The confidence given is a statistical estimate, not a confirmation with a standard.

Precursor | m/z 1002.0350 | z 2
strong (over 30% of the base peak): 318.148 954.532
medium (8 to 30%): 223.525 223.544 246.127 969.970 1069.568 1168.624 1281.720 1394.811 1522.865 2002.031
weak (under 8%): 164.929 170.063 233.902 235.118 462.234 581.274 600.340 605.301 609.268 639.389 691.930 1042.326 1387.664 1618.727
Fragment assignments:
y6: 600.34
y9: 954.53
y10: 1069.57
y11: 1168.62
y12: 1281.72
y13: 1394.81
y15: 1522.87
b3: 318.15
b6: 609.27
a6: 581.27
Top candidate: M[Oxidation]GLYGALIVDPKEGLSPAR (probable, 90%)
Modifications: oxidation on M1 | Calculated mass: 2002.0557 Da | Mass error: -0.2 ppm | Share of listed intensity explained: 69% | Bonds covered: 8 of 18 | Source protein: Copper-containing nitrite reductase (NVIE_019250, A0A060HHW1) | Location: 160-178 | Order not fixed by the main ion series: M1-L3, G5-A6, P11-E13, G14-R19

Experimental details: Species: Nitrososphaera viennensis EN76. Enzyme: trypsin. The instrument used was Q Exactive Plus. Fragment peaks have been charge-reduced to 1+ wherever their charge could be determined.